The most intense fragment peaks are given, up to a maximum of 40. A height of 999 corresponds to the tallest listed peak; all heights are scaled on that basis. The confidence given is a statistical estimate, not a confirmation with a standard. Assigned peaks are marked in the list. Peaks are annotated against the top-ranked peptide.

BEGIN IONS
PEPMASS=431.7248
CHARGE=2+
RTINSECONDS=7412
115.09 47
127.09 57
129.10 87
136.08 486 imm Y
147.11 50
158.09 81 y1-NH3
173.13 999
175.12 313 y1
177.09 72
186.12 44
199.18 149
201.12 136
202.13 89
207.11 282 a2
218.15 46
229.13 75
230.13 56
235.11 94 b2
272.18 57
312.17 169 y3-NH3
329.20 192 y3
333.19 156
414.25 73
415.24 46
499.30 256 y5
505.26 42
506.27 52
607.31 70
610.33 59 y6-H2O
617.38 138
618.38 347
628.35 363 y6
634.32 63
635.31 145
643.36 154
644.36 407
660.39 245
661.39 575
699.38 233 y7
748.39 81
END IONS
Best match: YAEGLPGR
P(correct): 99%
Competing matches: nothing close
Theoretical neutral mass: 861.4345 Da; Mass error: +0.7 ppm; Explained intensity: 36%; Protein match: Serine hydroxymethyltransferase 1 (glyA1, P9WGI9); Protein positions: 64-71; Observed mass: 861.435 Da; Order taken from the database: G4-L5, P6-G7

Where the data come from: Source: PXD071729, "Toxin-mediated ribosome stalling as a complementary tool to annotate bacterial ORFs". The biological material was derived from Mycobacterium tuberculosis H37Rv. Digested with trypsin. Spectra from Orbitrap Eclipse.